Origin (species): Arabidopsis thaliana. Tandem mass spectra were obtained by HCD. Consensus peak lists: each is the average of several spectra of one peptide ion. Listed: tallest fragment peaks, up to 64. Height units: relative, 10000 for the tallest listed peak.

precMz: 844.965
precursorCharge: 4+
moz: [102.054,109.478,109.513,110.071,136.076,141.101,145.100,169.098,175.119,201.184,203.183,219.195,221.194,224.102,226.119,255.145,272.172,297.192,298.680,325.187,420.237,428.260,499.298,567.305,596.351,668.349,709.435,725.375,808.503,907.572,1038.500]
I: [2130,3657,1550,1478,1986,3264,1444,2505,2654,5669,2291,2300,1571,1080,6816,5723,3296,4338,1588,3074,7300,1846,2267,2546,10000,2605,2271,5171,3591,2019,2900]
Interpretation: [iTRAQ8plex]-DFTGPSELADC[Carbamidomethyl]LK[iTRAQ8plex]DVNVVVIPAGVPR 99%
Bonds covered: 13 of 25
Protein: Malate dehydrogenase, chloroplastic (At3g47520, Q9SN86)
Location: 137-162
Fragment annotation: 102.054 (immonium E); 141.101 (int PA-CO); 169.098 (int PA); 175.119 (y1); 226.119 (int PAG); 255.145 (y2-NH3); 272.172 (y2); 298.680 (y6^2); 325.187 (int PAGV); 420.237 (b1); 428.260 (y4); 499.298 (y5); 567.305 (b2); 596.351 (y6); 668.349 (b3); 709.435 (y7); 725.375 (b4); 808.503 (y8); 907.572 (y9); 1038.500 (b7)